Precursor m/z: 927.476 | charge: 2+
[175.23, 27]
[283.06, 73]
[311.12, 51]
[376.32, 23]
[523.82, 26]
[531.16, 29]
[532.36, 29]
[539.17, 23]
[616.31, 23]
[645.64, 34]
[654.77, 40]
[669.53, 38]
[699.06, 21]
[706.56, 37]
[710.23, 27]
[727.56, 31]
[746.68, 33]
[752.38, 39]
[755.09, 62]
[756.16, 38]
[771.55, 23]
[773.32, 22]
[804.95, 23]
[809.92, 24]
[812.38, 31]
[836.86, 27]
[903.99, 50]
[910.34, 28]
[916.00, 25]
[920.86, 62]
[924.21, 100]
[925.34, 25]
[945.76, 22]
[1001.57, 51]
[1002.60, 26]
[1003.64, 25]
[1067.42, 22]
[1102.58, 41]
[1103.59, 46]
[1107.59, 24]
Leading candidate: YFLDNVTGWILELDR
ID confidence: 99%
Chemical formula: C87H128N20O25; Bond coverage: 7 of 14; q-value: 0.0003; Source protein: Energy-dependent translational throttle protein EttA (ettA, A0A1S1P0Y7); Precursor neutral mass: 1852.937 Da; Stretches of unproven order: Y1-F2, L3-D4, N5-V6, W9-L11, E12-D14
Peak labels: a2 at 283.06 | y8 at 1001.57 | b2 at 311.12 | y9 at 1102.58 | b6 at 752.38 | y4 at 532.36 | b8 at 910.34 | y1 at 175.23 | y8 M+1 at 1002.60 | b4 at 539.17

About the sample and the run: The biological source of the sample is Methylorubrum extorquens PA1. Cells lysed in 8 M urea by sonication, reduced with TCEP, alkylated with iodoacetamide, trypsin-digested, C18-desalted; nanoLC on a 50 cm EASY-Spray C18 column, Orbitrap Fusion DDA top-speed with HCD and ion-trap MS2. Recorded for this sample: strain: PA1; material: bacterial cells. Proteolysis was carried out with trypsin. Peptides were fragmented with HCD and the spectra were recorded on Orbitrap Fusion. Expect fragment mass errors of up to 0.5 m/z.